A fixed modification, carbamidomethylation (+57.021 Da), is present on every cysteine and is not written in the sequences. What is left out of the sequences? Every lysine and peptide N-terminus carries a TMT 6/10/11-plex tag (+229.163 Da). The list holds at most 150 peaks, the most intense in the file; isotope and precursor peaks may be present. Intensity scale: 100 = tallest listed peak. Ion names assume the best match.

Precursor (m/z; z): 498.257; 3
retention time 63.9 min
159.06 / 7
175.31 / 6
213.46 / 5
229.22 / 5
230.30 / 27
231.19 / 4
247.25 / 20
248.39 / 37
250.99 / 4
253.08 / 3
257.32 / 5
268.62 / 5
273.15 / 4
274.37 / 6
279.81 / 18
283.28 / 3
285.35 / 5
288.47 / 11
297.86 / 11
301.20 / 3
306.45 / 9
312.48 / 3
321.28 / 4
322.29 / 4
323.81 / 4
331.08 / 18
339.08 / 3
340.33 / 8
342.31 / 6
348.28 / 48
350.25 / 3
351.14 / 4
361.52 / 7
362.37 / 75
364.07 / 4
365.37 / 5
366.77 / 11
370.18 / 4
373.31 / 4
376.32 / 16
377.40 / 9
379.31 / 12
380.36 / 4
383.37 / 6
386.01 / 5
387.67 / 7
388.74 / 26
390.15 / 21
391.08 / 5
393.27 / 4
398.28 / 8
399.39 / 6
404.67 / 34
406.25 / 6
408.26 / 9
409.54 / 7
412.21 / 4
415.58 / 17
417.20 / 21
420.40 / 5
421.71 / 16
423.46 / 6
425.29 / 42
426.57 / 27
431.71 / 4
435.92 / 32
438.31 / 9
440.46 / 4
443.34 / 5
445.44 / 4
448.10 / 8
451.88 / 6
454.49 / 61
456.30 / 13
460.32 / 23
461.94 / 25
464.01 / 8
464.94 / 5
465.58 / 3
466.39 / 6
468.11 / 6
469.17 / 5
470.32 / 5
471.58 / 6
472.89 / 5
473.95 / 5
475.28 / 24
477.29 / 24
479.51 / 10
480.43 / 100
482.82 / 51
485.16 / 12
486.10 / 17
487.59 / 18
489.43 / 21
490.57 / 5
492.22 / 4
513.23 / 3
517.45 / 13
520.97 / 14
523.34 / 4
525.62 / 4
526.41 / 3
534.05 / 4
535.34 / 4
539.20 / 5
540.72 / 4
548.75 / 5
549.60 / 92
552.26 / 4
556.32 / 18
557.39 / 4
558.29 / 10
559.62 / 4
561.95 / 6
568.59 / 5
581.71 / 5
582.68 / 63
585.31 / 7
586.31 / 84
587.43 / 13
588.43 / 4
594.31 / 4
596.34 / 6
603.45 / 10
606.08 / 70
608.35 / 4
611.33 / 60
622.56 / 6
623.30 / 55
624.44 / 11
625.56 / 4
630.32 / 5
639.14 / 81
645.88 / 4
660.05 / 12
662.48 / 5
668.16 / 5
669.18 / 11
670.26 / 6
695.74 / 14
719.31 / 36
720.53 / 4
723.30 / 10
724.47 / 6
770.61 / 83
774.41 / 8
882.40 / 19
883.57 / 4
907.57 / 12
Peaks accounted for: 425.29 y3; 611.33 y4; 306.45 y4++; 774.41 y5; 393.27 b1; 556.32 b2; 719.31 b3; 882.40 b4; 603.45 b6++; 660.05 b7++; 408.26 y3-NH3; 159.06 imm W; 557.39 b2 isotope; 883.57 b4 isotope
Interpretation: YYYYWHLR
Estimated confidence: highly likely
Other possibilities: -
Elemental formula: C73[13C]4H98N15[15N]O15 | Calculated mass: 1491.7502 Da | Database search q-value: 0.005 | Protein's organism: Homo sapiens | Neutral mass: 1491.749 Da

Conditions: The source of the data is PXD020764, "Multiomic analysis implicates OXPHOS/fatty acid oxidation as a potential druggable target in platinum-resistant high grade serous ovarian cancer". Biological source: Homo sapiens. The sample: material: cells; health: high grade serous ovarian cancer; extract: acetyl-lysine peptide enrichment (acetylome); multiplexed conditions: cell line pairs (platinum-sensitive and resistant), carboplatin 8 h, 24 h or vehicle, plus bridge channel. Protease used: trypsin. The spectra come from Orbitrap Fusion, and fragmentation was by CID. Fragments were measured at unit resolution, so match them within 0.5 m/z.